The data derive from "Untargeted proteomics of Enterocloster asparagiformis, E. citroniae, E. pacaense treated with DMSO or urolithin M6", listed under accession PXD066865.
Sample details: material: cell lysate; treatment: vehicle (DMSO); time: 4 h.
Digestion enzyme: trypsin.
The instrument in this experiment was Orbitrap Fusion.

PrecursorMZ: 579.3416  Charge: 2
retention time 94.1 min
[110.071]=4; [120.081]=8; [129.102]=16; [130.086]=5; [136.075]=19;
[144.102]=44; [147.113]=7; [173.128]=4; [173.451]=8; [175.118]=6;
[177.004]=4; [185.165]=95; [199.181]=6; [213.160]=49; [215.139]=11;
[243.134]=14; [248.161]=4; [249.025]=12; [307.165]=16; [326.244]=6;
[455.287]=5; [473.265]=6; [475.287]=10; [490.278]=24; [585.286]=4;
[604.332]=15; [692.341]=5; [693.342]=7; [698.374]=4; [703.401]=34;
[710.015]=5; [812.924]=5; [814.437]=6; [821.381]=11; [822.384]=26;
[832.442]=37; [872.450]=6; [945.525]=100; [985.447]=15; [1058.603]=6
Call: VILEVENLTK [very strong]
Modified residues: none | Precursor error: -1.5 ppm | Intensity explained: 64% | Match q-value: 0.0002 | Protein: ABC transporter, ATP-binding protein (CLOSTASPAR_00505, C0CU56) | Protein's organism: [Clostridium] asparagiforme | Order not fixed by the main ion series: N7-L8
Matched peaks: 129.102 [y1-H2O+]; 130.086 [y1-NH3+]; 147.113 [y1+]; 185.165 [a2+]; 213.160 [b2+]; 215.139 [internal LT]; 243.134 [internal LE]; 248.161 [y2+]; 326.244 [b3+]; 455.287 [b4+]; 473.265 [y8++]; 475.287 [y4+]; 604.332 [y5+]; 703.401 [y6+]; 814.437 [y7-H2O+]; 832.442 [y7+]; 945.525 [y8+]; 1058.603 [y9+]